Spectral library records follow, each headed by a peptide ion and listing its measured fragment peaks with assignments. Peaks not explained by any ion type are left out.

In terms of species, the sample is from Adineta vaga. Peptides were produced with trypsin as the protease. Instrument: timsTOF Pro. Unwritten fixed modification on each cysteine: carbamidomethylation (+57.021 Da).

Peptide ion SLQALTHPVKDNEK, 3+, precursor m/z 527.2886
239.115=5 = internal TH
276.159=5 = y2
313.186=7 = internal LQA
334.186=4 = internal HPV
373.174=4 = y3-NH3
390.201=8 = y3
400.222=7 = b4
414.237=3 = internal QALT
415.225=12 = y7++
483.757=16 = y8++
487.216=5 = y4-H2O
505.229=25 = y4
525.271=4 = y9-H2O++
534.277=22 = y9++
554.296=10 = internal PVKDN
590.820=6 = y10++
615.310=7 = y5-H2O
616.292=8 = y5-NH3
617.331=4 = y11-H2O++
617.835=5 = y11-NH3++
626.339=41 = y11++
633.321=17 = y5
681.367=20 = y12-H2O++
681.857=55 = y12-NH3++
690.366=33 = y12++
732.393=6 = y6
733.390=10 = b7-H2O
811.432=7 = y7-H2O
812.417=7 = y7-NH3
829.442=100 = y7
948.492=8 = y8-H2O
966.498=11 = y8
1067.546=6 = y9
1068.552=7 = y9 13C
ID confidence: 0.99

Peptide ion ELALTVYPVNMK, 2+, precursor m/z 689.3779
215.140=16 = a2
243.135=12 = b2
296.159=12 = b3-H2O
311.172=9 = internal PVN
314.171=20 = b3
392.196=18 = y3
399.263=8 = internal LALT
409.244=8 = b4-H2O
442.215=6 = internal PVNM
474.237=6 = y4-NH3
510.294=25 = b5-H2O
571.290=10 = y5-NH3
588.319=94 = y5
609.367=7 = b6-H2O
734.347=7 = y6-NH3
751.381=100 = y6
850.452=55 = y7
951.498=99 = y8
1135.604=34 = y10
ID confidence: 0.99